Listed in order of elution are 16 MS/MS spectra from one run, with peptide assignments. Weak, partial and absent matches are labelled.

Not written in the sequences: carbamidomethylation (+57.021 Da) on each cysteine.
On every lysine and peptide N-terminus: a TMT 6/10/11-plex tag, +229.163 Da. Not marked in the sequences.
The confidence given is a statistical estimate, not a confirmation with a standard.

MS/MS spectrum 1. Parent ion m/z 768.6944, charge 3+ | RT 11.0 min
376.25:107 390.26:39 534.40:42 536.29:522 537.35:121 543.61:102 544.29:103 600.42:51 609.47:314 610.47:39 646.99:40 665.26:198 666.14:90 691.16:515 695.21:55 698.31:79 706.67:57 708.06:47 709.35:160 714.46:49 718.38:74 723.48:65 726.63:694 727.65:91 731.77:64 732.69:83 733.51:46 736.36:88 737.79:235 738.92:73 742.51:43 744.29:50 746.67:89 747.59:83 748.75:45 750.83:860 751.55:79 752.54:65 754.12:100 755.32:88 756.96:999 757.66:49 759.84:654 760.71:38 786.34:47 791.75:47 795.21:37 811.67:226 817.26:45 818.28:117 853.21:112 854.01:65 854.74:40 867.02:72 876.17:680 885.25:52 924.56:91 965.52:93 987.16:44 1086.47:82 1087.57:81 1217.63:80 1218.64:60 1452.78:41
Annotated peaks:
- y1, 376.25
- b1, 390.26
- y2, 536.29
- y2 iso1, 537.35
- b9++, 543.61
- b10-H2O++, 600.42
- b10++, 609.47
- y3, 665.26
- y3 iso1, 666.14
- b11++, 691.16
- b12++, 726.63
- b5, 744.29
- b14-H2O++, 811.67
- y5, 853.21
- b15-H2O++, 876.17
- y6, 924.56
- b9, 1086.47
- b10, 1217.63
Best candidate: CPEGAGDAVMYASTECK
Estimated probability: 0.99
Not ruled out: none in contention
Precursor error: -1.0 ppm
Bonds covered: 9 of 16
Protein's organism: Mus musculus

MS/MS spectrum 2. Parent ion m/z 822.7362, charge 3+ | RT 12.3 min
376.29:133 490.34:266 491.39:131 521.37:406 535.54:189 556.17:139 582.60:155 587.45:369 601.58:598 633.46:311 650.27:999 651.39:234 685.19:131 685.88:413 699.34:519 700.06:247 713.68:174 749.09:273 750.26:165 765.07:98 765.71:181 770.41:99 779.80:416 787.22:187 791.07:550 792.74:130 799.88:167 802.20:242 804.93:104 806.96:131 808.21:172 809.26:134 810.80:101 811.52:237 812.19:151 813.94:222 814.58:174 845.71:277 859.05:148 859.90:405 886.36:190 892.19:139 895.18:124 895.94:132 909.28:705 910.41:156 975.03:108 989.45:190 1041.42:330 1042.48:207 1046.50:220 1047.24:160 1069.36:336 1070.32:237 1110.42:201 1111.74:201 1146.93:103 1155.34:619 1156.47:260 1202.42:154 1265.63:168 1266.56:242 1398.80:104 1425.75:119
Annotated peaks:
- y1, 376.29
- y2, 490.34
- b7++, 521.37
- b8++, 601.58
- y8++, 633.46
- y3, 650.27
- y3 iso1, 651.39
- b10++, 699.34
- y9++, 713.68
- b11-H2O++, 770.41
- b11++, 779.80
- y5, 909.28
- y5 iso1, 910.41
- b7, 1041.42
- b7 iso1, 1042.48
- y6, 1069.36
- y6 iso1, 1070.32
- y8, 1265.63
Best candidate: RPVGSWECPVCCVCNK
Estimated probability: 0.99
Not ruled out: none in contention
Precursor error: +1.0 ppm
Bonds covered: 7 of 15
Protein's organism: Mus musculus

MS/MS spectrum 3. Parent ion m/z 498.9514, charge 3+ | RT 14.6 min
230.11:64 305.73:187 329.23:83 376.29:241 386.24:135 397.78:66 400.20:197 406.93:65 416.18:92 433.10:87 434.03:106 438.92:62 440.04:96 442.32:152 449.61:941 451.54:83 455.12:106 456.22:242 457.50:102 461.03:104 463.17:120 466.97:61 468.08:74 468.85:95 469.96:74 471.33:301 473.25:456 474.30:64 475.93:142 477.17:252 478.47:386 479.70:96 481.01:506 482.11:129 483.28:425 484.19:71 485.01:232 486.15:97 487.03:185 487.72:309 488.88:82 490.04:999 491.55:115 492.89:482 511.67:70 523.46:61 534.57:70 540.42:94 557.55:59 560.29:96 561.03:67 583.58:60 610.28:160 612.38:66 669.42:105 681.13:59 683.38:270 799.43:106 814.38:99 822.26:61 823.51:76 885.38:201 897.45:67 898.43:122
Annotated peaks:
- y6++, 305.73
- y3, 329.23
- y8-H2O++, 397.78
- y8++, 406.93
- y4, 416.18
- b2 or y9++, 442.32
- y5-NH3, 456.22
- a3, 471.33
- y5, 473.25
- y5 iso1, 474.30
- precursor-H2O+++, 492.89
- b9++, 540.42
- y6, 610.28
- b4, 612.38
- b5, 683.38
Best candidate: LVGLAMAHGSPGR
Estimated probability: 0.99
Not ruled out: none in contention
Precursor error: -1.1 ppm
Bonds covered: 6 of 12
Protein's organism: Mus musculus

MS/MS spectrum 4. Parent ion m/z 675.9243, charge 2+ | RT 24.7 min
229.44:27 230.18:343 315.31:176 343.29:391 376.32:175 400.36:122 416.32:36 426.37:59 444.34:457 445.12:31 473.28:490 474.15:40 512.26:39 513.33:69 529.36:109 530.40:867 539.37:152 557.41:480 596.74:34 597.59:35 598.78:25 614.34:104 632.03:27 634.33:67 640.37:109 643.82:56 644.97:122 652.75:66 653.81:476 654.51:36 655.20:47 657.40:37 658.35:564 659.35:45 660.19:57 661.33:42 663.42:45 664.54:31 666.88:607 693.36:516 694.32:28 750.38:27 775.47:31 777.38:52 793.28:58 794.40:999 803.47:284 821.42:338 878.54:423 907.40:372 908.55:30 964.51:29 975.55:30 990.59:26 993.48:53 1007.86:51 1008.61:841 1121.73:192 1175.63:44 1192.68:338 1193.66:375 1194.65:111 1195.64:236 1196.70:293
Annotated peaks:
- a1, 315.31
- b1, 343.29
- y1, 376.32
- a2, 416.32
- b2-H2O, 426.37
- b2, 444.34
- y2, 473.28
- y2 iso1, 474.15
- y3-H2O, 512.26
- y3-NH3, 513.33
- a3, 529.36
- y3, 530.40
- b3-H2O, 539.37
- b3, 557.41
- b4-H2O, 640.37
- b4, 658.35
- b4 iso1, 659.35
- precursor-H2O++, 666.88
- y4, 693.36
- y4 iso1, 694.32
- y5-NH3, 777.38
- y5, 794.40
- b5-H2O, 803.47
- b5, 821.42
- b6, 878.54
- y6, 907.40
- y6 iso1, 908.55
- b7, 975.55
- y7-H2O, 990.59
- y7, 1008.61
Best candidate: LTITYGPK
Estimated probability: 0.99
Not ruled out: none in contention
Precursor error: +1.2 ppm
Bonds covered: 7 of 7
Protein's organism: Mus musculus

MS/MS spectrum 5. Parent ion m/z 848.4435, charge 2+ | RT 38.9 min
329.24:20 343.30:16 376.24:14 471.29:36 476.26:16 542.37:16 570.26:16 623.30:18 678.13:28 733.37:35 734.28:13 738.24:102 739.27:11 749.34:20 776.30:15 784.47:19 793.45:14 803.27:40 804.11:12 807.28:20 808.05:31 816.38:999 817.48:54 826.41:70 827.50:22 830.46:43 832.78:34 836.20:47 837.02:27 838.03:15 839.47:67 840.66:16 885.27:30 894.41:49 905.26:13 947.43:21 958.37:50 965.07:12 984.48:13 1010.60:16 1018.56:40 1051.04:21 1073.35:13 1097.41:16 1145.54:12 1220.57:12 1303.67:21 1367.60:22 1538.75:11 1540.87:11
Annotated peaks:
- y1, 376.24
- b4, 738.24
- b4 iso1, 739.27
- y6, 958.37
- b9-NH3, 1303.67
- y9, 1367.60
Best candidate: VFFDTGNYM[+15.9949]K
Estimated probability: 0.90
Not ruled out: none in contention
Precursor error: -1.1 ppm
Bonds covered: 3 of 9
Protein's organism: Mus musculus

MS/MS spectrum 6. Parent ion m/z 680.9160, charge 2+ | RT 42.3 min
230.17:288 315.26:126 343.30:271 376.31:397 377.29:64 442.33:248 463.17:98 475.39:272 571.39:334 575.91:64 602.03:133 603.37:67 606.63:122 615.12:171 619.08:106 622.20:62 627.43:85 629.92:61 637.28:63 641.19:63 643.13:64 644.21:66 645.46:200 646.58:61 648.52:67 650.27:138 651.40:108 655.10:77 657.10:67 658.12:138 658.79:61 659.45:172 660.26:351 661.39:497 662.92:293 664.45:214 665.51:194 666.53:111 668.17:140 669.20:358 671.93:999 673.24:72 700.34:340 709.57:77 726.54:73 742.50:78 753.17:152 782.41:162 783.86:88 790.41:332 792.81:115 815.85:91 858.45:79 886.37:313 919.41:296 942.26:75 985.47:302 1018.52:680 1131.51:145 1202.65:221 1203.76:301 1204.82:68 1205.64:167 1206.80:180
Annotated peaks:
- a1, 315.26
- b1, 343.30
- y1, 376.31
- y1 iso1, 377.29
- b2, 442.33
- y2, 475.39
- b3, 571.39
- y3-NH3, 644.21
- y3, 661.39
- precursor-H2O++, 671.93
- b4, 700.34
- y4, 790.41
- a5, 858.45
- b5, 886.37
- y5, 919.41
- b6, 985.47
- y6, 1018.52
Best candidate: IVEEWVK
Estimated probability: 0.99
Not ruled out: none in contention
Precursor error: +0.5 ppm
Bonds covered: 6 of 6
Protein's organism: Mus musculus

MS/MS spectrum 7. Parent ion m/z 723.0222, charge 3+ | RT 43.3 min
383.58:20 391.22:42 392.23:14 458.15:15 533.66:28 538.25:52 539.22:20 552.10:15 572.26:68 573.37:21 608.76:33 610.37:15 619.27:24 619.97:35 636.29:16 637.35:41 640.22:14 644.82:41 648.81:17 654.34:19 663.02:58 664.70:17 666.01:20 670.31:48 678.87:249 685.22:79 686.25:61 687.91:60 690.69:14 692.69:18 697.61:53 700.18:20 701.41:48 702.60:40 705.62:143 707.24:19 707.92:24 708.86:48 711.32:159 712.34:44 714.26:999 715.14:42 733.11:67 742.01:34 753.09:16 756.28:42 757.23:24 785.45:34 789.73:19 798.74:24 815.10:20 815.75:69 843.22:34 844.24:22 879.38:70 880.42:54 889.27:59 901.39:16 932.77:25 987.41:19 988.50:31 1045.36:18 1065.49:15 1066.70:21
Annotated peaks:
- y3, 391.22
- y3 iso1, 392.23
- y4, 538.25
- y4 iso1, 539.22
- b3, 572.26
- b3 iso1, 573.37
- y12++, 644.82
- y5, 685.22
- y13++, 701.41
- y6, 756.28
- y6 iso1, 757.23
- y7, 843.22
- y7 iso1, 844.24
- b6, 879.38
Best candidate: VQDPPLGEDGSSAFFSER
Estimated probability: 0.90
Not ruled out: none in contention
Precursor error: +0.7 ppm
Bonds covered: 8 of 17
Protein's organism: Mus musculus

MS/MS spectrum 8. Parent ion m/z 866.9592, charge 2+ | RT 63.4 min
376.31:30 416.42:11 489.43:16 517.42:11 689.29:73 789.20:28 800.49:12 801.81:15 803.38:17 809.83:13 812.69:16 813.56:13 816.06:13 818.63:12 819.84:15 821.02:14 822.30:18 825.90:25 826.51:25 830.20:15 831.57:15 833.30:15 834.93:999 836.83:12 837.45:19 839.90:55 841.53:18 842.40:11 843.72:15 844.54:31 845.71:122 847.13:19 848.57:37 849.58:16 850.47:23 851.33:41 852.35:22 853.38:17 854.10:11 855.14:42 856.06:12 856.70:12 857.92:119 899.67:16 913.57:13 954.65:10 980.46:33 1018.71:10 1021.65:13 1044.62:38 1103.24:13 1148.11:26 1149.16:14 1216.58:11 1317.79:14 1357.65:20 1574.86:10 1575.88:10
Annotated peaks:
- y1, 376.31
- b4, 689.29
- precursor-H2O++, 857.92
- y6, 1044.62
Best candidate: WTGDNM[+15.9949]FFIK
Estimated probability: 0.90
Not ruled out: none in contention
Precursor error: -1.2 ppm
Bonds covered: 2 of 9
Protein's organism: Mus musculus

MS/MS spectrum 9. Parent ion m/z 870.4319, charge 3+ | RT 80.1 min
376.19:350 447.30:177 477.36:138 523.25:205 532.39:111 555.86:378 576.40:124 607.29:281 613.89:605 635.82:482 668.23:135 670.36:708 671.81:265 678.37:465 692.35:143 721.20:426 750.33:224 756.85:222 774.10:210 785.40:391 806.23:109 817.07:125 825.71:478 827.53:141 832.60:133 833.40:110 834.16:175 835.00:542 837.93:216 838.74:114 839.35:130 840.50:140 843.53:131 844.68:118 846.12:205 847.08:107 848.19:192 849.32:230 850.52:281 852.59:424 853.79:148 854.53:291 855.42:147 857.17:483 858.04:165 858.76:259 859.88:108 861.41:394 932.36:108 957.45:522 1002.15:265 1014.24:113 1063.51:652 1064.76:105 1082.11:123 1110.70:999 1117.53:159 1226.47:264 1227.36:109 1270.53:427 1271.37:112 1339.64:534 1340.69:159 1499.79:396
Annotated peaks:
- y1, 376.19
- y2, 447.30
- y8++, 555.86
- y3, 607.29
- b9++, 613.89
- y9++, 635.82
- b10++, 670.36
- y4, 678.37
- y10++, 692.35
- b11++, 750.33
- y11++, 774.10
- y5, 825.71
- b7-H2O, 932.36
- b15-H2O++, 957.45
- b16++, 1002.15
- b8, 1063.51
- b17++, 1082.11
- y8, 1110.70
- b9, 1226.47
- b9 iso1, 1227.36
- y9, 1270.53
- y9 iso1, 1271.37
- b10, 1339.64
- b10 iso1, 1340.69
- b11, 1499.79
Best candidate: EGANFDSIYICPSTFACAK
Estimated probability: 0.99
Not ruled out: none in contention
Precursor error: +1.2 ppm
Bonds covered: 9 of 18
Protein's organism: Mus musculus

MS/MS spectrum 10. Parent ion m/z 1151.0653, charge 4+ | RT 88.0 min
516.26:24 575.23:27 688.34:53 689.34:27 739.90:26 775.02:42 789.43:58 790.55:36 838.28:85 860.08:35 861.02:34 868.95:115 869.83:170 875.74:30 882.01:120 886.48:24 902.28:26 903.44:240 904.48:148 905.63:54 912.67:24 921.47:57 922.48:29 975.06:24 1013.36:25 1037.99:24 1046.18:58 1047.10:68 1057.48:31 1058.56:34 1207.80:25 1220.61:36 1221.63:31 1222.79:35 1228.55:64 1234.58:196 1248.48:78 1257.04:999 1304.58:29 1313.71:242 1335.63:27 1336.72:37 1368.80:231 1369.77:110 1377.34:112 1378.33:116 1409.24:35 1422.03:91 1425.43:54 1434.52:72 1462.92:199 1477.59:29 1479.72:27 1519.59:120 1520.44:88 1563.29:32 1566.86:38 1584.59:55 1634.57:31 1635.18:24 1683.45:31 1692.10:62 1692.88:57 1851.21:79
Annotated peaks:
- y4, 516.26
- b3, 575.23
- b4, 688.34
- b4 iso1, 689.34
- y12++, 739.90
- b5, 789.43
- b5 iso1, 790.55
- b14++, 868.95
- y23-H2O+++ or y23-NH3+++, 869.83
- b6-NH3, 886.48
- b6, 903.44
- b6 iso1, 904.48
- y7, 921.47
- y7 iso1, 922.48
- b8, 1057.48
- y21++, 1207.80
- b9, 1220.61
- b9 iso1, 1221.63
- b10, 1335.63
Best candidate: TPFITNPGYDTENGIQLPGTTHQQPSVGQQMIFEEHGFR
Estimated probability: 0.90
Not ruled out: none in contention
Precursor error: +0.8 ppm
Bonds covered: 12 of 38
Protein's organism: Mus musculus

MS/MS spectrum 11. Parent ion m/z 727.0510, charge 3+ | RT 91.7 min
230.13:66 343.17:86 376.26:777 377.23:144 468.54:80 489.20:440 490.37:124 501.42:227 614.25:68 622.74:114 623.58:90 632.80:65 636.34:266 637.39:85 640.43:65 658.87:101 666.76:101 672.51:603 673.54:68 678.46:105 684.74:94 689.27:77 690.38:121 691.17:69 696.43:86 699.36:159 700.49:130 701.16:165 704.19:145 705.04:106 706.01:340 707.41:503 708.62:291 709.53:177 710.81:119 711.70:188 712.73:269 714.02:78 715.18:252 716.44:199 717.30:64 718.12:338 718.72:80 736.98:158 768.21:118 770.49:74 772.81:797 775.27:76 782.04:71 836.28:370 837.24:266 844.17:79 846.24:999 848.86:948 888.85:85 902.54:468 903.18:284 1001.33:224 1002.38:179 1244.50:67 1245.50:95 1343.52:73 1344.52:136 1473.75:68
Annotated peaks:
- y1, 376.26
- y1 iso1, 377.23
- y6++, 468.54
- y2, 489.20
- y2 iso1, 490.37
- b6++, 501.42
- b8++, 622.74
- y3, 636.34
- y3 iso1, 637.39
- b9++, 672.51
- y4-H2O, 689.27
- y4-NH3, 690.38
- y10++, 704.19
- y4, 707.41
- b10++, 736.98
- b11++, 772.81
- y5, 836.28
- b12++, 846.24
- b13++ or b5, 902.54
- b6, 1001.33
- b6 iso1, 1002.38
- b8, 1244.50
- b9, 1343.52
Best candidate: DWEIEVDQVEAM[+15.9949]IK
Estimated probability: 0.99
Not ruled out: none in contention
Precursor error: +1.3 ppm
Bonds covered: 8 of 13
Protein's organism: Mus musculus

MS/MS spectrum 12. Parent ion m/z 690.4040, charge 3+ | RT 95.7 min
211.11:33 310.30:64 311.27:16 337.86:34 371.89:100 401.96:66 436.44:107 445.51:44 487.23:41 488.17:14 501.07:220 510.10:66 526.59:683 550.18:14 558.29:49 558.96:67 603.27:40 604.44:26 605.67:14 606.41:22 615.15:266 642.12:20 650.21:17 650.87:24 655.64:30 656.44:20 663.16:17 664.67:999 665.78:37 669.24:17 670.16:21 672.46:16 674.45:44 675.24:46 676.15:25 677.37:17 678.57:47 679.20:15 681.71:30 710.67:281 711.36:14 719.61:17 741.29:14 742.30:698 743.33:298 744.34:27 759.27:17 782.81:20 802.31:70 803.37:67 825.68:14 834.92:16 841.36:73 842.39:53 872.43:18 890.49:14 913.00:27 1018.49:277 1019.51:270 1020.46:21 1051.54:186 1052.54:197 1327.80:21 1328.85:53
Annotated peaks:
- y8++, 371.89
- y5, 487.23
- y5 iso1, 488.17
- y11++, 526.59
- y6, 558.29
- b3, 603.27
- b9++, 615.15
- b10++, 664.67
- b4, 674.45
- y8, 742.30
- y8 iso1, 743.33
- b5, 802.31
- y9, 841.36
- b7, 1018.49
- y11, 1051.54
- b10, 1327.80
Best candidate: ILFAQSEPLVPSAGALAR
Estimated probability: 0.90
Not ruled out: none in contention
Precursor error: +0.9 ppm
Bonds covered: 8 of 17
Protein's organism: Mus musculus

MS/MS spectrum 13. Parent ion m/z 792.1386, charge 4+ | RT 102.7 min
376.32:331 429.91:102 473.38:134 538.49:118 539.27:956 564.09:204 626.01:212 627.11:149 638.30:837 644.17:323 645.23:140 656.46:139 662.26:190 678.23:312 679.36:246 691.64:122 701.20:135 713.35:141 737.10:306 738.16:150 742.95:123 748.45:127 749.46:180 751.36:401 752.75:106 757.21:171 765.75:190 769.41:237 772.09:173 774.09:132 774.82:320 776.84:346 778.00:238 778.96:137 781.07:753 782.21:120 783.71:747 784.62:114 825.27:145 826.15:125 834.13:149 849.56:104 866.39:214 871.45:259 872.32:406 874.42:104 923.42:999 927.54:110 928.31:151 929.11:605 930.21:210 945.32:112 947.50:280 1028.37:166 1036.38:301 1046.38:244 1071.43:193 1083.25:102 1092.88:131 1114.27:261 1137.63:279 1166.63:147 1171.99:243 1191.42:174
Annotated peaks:
- b4, 678.23
- y5, 737.10
- y5 iso1, 738.16
- y11++, 749.46
- y19+++, 781.07
- b5, 825.27
- y13++, 871.45
- y14++, 928.31
- y18++, 1114.27
Best candidate: GDIYFNSGDLLMIDRENFVYFHDR
Estimated probability: 0.90
Not ruled out: none in contention
Precursor error: +0.8 ppm
Bonds covered: 7 of 23
Protein's organism: Mus musculus

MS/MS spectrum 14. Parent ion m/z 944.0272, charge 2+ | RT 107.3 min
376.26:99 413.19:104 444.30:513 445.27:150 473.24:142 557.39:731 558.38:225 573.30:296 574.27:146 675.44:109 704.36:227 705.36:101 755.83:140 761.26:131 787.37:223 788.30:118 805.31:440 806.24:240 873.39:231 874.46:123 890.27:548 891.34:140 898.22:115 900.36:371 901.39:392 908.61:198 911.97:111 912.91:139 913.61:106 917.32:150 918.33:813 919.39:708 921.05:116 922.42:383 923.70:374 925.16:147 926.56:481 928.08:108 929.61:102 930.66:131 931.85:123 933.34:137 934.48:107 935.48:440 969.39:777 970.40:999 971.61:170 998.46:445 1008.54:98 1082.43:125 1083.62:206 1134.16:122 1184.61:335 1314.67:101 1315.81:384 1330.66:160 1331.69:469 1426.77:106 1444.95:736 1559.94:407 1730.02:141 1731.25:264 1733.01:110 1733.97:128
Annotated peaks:
- b2, 444.30
- b2 iso1, 445.27
- y5, 557.39
- y5 iso1, 558.38
- b3, 573.30
- b3 iso1, 574.27
- b4, 704.36
- b4 iso1, 705.36
- b5-H2O, 787.37
- b5-H2O iso1, 788.30
- b5, 805.31
- b5 iso1, 806.24
- b6, 918.33
- precursor-H2O++, 935.48
- y9, 969.39
- y12, 1314.67
- b10, 1330.66
- y13-NH3, 1426.77
Best candidate: VDEMTIPTVDVILGR
Estimated probability: 0.90
Not ruled out: none in contention
Precursor error: +0.7 ppm
Bonds covered: 6 of 14
Protein's organism: Mus musculus

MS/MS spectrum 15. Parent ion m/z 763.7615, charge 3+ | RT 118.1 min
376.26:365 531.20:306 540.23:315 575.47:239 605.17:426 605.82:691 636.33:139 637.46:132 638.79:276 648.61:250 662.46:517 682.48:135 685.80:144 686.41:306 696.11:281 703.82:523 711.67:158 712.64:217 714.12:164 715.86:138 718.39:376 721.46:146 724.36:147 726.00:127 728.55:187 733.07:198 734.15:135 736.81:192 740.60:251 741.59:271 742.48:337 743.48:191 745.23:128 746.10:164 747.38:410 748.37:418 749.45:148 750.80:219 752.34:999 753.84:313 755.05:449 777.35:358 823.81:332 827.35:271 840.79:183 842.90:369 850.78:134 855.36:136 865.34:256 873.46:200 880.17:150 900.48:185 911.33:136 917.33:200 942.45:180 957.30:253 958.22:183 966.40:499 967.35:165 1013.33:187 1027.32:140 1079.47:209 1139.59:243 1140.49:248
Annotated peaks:
- y1, 376.26
- b8++, 540.23
- y3, 605.17
- y8++ or b9++, 605.82
- b10++, 662.46
- y4, 718.39
- b5-H2O, 724.36
- b5, 742.48
- b5 iso1, 743.48
- b13++, 842.90
- b6, 855.36
- y5, 865.34
- b7, 942.45
- y6, 966.40
- y6 iso1, 967.35
- b8 or y7, 1079.47
Best candidate: ANDVLLSHMITFLNDK
Estimated probability: 0.99
Not ruled out: none in contention
Precursor error: +1.0 ppm
Bonds covered: 9 of 15
Protein's organism: Mus musculus

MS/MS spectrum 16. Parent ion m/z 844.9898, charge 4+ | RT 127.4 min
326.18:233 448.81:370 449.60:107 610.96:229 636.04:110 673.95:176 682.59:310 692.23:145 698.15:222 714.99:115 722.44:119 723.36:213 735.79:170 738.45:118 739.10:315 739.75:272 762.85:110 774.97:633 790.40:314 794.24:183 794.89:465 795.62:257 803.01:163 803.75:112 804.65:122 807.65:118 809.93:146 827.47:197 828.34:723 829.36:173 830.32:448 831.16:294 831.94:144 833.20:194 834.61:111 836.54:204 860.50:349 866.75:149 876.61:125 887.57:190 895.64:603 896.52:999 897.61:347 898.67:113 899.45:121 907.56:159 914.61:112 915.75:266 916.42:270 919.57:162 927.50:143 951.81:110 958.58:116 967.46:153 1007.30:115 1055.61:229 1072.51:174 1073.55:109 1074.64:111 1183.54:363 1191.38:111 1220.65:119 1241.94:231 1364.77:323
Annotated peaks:
- y7++, 448.81
- b13++, 682.59
- b6, 722.44
- b14++, 739.10
- y16++, 830.32
- b19++, 895.64
- y7, 896.52
- y7 iso1, 897.61
- y19++, 915.75
- b23++, 1072.51
Best candidate: GPPPSGIATLVSGIAGGGAPGQAPGALPGPGLVK
Estimated probability: 0.60
Not ruled out: none in contention

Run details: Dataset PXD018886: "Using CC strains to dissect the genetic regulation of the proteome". The sample under study is from Mus musculus. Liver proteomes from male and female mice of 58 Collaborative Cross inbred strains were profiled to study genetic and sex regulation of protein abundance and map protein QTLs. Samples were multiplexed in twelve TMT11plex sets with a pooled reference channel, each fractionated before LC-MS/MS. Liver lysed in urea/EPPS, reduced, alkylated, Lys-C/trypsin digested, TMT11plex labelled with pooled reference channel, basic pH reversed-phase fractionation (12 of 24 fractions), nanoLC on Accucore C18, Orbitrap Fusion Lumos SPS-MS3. Sample details: material: liver; strain: Collaborative Cross inbred strains (mixed); mixed: 10 Collaborative Cross mice of both sexes plus pooled reference channel. Protease for the digest: trypsin. Acquisition details: instrument Orbitrap Fusion Lumos, fragmentation CID. Expect fragment mass errors of up to 0.5 m/z.